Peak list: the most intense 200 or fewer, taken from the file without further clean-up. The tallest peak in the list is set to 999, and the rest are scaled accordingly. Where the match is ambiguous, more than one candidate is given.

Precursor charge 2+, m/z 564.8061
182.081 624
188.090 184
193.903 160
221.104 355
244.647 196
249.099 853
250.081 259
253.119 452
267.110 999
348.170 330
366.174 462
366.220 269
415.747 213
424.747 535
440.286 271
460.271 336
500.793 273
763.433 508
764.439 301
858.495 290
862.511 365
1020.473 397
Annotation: 182.081 y1+, 253.119 y2+, 763.433 y7+, 862.511 y8+, 267.110 b2+, 366.174 b3+, 249.099 b2-H2O+, 348.170 b3-H2O+, 858.495 b8-H2O+, 764.439 y7+ iso1
Candidate: EHVSKPVVAY
Confidence: 0.80
Measured neutral mass: 1127.598 Da

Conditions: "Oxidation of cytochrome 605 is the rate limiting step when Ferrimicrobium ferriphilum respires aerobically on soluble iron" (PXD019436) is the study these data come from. Sample species: Ferrimicrobium acidiphilum DSM 19497. The sample: strain: DSM 19497; material: cells. Protein cleavage by trypsin. The spectra come from Orbitrap Fusion, and fragmentation was by HCD.